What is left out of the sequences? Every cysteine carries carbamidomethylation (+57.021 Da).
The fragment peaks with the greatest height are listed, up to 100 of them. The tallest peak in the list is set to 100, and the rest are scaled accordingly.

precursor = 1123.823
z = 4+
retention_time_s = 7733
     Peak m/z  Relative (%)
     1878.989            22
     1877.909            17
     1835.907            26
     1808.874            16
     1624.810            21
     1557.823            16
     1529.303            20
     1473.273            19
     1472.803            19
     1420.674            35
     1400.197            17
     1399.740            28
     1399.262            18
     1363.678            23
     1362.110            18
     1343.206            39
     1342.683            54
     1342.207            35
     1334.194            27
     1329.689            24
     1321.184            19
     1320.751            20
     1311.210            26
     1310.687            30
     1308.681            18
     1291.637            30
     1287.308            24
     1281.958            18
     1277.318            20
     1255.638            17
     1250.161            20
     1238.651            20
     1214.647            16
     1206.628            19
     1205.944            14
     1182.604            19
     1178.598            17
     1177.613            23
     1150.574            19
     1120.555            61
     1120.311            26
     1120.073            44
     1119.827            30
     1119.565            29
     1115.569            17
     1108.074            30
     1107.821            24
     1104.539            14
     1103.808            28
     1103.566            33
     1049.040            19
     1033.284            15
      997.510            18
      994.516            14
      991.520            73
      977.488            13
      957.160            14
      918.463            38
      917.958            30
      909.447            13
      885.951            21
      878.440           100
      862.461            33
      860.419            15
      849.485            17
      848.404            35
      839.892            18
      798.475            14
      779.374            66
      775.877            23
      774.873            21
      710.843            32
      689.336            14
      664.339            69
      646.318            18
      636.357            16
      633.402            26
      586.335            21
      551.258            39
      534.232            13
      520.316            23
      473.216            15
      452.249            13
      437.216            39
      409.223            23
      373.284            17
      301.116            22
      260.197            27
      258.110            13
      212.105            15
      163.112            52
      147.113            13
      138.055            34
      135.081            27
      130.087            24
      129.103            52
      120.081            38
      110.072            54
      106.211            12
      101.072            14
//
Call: LGEHNIDVLEGNEQFINAAKIITHPNFNGN[+0.9840]TLDNDIM[+15.9949]LIK
Probability correct: 55%
Other candidates: LGEHNIDVLEGNEQFINAAKIITHPNFN[+0.9840]GNTLDNDIM[+15.9949]LIK (confidence 25%); LGEHNIDVLEGNEQFINAAKIITHPNFNGNTLDNDIM[+15.9949]LIK selected as M+1 (confidence 10%); LGEHNIDVLEGNEQFINAAKIITHPN[+0.9840]FNGNTLDNDIM[+15.9949]LIK (confidence 5%)
Protein: Trypsin (P00761)
Species: Sus scrofa
Observed mass: 4491.263 Da
Identified fragments (best match): 101.072 (immonium Q), 110.072 (immonium H), 120.081 (immonium F), 129.103 (y1-H2O), 130.087 (y1-NH3), 147.113 (y1), 212.105 (int PN), 258.110 (int EQ), 260.197 (y2), 301.116 (int EGN), 373.284 (y3), 409.223 (a4), 437.216 (b4), 473.216 (int PNFN), 520.316 (y4), 534.232 (b5-NH3), 551.258 (b5), 633.402 (y5), 646.318 (b12++), 664.339 (b6), 710.843 (b13++), 774.873 (b14++), 779.374 (b7), 798.475 (y7-CH4SO), 839.892 (b15-NH3++), 848.404 (b15++), 860.419 (b8-H2O), 862.461 (y7), 878.440 (b8), 909.447 (y16-H2O++), 918.463 (y16++), 977.488 (y8), 991.520 (b9), 1107.821 (p-CH4SO++++), 1108.074 (p-CH4SO++++ iso1), 1119.565 (p-NH3++++), 1120.555 (b10), 1150.574 (y20++), 1214.647 (y21++), 1238.651 (y33+++), 1250.161 (y22++), 1287.308 (b35+++), 1291.637 (b12), 1310.687 (y24-CH4SO++), 1334.194 (y24-NH3++), 1342.683 (y24++), 1363.678 (y12), 1420.674 (b13), 1624.810 (y14), 1808.874 (b16), 1835.907 (y16)

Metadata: Biological source: Homo sapiens. Sample conditions: strain: Huh7.5; material: hepatoma cells; treatment: transfected with eYFP-ATZ; extract: GFP-Trap pull-down of eYFP-ATZ. The proteins were cleaved with trypsin. The fragmentation method was HCD.